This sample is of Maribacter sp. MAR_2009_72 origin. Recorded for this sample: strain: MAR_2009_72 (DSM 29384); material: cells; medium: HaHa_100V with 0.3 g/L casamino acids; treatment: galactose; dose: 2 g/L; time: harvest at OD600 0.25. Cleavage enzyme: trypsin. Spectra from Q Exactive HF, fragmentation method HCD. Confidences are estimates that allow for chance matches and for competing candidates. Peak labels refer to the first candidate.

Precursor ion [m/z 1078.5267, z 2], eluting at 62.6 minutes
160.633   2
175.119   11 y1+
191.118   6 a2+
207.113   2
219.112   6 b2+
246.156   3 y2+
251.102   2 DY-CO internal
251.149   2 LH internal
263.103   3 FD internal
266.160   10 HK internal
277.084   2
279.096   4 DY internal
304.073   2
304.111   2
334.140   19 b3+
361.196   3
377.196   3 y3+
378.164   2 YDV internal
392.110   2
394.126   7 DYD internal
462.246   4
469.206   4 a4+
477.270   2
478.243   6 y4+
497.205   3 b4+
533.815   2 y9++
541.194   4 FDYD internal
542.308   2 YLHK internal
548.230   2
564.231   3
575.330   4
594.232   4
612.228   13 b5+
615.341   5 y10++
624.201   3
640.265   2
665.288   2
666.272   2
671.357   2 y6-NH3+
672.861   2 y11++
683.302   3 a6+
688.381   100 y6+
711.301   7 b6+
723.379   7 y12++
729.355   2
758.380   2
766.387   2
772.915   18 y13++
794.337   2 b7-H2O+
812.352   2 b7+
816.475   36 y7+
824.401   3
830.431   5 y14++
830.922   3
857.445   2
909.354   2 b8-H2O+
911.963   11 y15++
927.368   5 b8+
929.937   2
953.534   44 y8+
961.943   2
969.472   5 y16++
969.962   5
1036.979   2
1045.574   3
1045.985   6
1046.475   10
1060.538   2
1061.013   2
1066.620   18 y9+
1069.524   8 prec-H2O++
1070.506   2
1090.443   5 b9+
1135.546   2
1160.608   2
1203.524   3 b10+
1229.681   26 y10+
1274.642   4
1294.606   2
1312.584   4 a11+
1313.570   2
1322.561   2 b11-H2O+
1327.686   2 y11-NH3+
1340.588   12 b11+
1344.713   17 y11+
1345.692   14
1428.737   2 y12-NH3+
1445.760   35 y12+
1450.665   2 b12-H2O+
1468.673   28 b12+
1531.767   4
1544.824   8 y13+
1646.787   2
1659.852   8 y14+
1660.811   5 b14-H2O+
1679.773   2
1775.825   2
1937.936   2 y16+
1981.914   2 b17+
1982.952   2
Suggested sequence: AFDYDVTDYLHKPITMAR, probability 99%
PTMs: none
Molecular formula: C98H146N24O29S
Monoisotopic mass: 2155.0408 Da
Mass error: -0.9 ppm
Explained intensity: 81%
Order not shown by the fragments: A1-F2, P13-I14